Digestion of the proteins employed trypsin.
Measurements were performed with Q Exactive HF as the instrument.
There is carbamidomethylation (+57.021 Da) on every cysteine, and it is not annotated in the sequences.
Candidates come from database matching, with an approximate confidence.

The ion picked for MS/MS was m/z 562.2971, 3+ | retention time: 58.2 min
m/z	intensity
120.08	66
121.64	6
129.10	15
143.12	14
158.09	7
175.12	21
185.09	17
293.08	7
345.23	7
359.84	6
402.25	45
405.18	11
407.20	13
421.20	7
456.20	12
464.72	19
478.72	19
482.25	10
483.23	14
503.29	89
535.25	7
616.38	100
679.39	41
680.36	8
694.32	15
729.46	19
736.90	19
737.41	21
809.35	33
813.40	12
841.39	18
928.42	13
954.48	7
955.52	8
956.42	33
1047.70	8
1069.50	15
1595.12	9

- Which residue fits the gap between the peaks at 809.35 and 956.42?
  The residue mass of phenylalanine (F) is 147.07, which matches the gap of 147.07.

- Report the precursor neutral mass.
  1683.869 Da = 3 × (m/z − 1.00728).

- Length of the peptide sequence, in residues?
  15 residues in total.

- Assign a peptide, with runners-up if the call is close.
  DPDNRPNFILTGIGR (prob. 99%)

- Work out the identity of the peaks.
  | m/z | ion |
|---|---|
| 175.12 | y1 |
| 345.23 | y3 |
| 402.25 | y4 |
| 503.29 | y5 |
| 616.38 | y6 |
| 729.46 | y7 |
| 679.39 | y12^2 |
| 736.90 | y13^2 |
| 809.35 | b7 |
| 405.18 | b7^2 |
| 956.42 | b8 |
| 478.72 | b8^2 |
| 1069.50 | b9 |
| 535.25 | b9^2 |
| 158.09 | y1-17 |
| 185.09 | a2 |
| 928.42 | a8 |
| 483.23 | PDNR internal |
| 694.32 | PDNRPN internal |
| 120.08 | imm(F) |
| 737.41 | y13^2 iso1 |

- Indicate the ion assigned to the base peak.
  For m/z 616.38, the assignment is y6: the last 6 residues (LTGIGR), charge 1+.

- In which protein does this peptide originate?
  Carrier domain-containing protein (ASPBRDRAFT_145702, A0A1L9UYG6), residues 137 to 151.

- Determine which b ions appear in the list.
  b7, b8 and b9.